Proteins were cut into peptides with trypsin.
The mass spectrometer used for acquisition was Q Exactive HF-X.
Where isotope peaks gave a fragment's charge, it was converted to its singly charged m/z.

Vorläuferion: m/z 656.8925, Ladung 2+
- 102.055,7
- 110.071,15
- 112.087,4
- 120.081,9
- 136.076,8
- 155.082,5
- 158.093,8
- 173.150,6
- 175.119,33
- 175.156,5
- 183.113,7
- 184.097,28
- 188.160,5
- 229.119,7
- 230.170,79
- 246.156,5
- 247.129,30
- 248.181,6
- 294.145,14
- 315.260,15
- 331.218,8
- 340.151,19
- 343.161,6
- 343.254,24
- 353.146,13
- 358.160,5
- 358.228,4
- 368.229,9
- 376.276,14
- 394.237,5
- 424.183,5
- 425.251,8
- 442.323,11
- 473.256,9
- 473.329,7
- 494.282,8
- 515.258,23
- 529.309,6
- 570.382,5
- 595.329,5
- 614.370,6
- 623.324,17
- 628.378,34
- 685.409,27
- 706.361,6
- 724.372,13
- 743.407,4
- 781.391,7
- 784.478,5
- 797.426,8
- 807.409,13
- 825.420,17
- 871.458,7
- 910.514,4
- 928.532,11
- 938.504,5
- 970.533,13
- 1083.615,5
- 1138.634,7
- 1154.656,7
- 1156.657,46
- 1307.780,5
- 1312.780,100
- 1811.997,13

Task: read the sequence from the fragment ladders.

The 2+ precursor at m/z 656.8925 corresponds to a neutral mass of 1311.770 Da.

For the y series, read from the C-terminus and start from water plus a proton (19.018):
y1 175.119: +156.101 = R
y ion 529.309: +354.190 = an unassigned stretch
y ion 628.378: +99.069 = V
y ion 743.407: +115.029 = D
y ion 871.458: +128.051 = Q
y ion 970.533: +99.075 = V
From the last y ion up to MH+: 342.24 = L/I with the terminal +229.16

In the b series, reading runs from the N-terminus and begins at a proton (1.007):
b1 343.254: +342.247 = L/I with the terminal +229.16
b2 442.323: +99.069 = V
b3 570.382: +128.059 = Q
b4 685.409: +115.027 = D
b5 784.478: +99.069 = V
b7 928.532: +144.054 = a gap that may be G + S (this step gives no order)
From the last b ion to the whole peptide (MH+ - H2O): 366.24 = an unassigned stretch

Given the precursor mass, the b ion at 928.532 and the y ion at 175.119 break bonds that are 210.13 apart: a gap that may be L/I + P (this step gives no order)

Combined: (+229.16)-LVQDV(144.054 Da)(210.13 Da)R. These steps give only the mass of each gap. Each L may be isoleucine.

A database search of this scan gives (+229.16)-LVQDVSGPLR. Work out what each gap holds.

144.054 Da is SG, whose residues add up to 144.053.
210.13 Da is PL, whose residues add up to 210.137.
Calculated mass 1311.771 Da; observed 1311.770 Da.

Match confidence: 99%
Peak assignments: 112.087 Imm-R-NH3 | 158.093 y1-NH3 | 175.119 y1 | 230.170 intact tag | 315.260 a1 | 343.161 internal-VQD | 343.254 b1 | 368.229 y3-NH3 | 425.251 y4-NH3 | 442.323 b2 | 529.309 y5 | 570.382 b3 | 628.378 y6 | 685.409 b4 | 743.407 y7 | 784.478 b5 | 871.458 y8 | 910.514 b7-H2O | 928.532 b7 | 970.533 y9 | 1312.780 precursor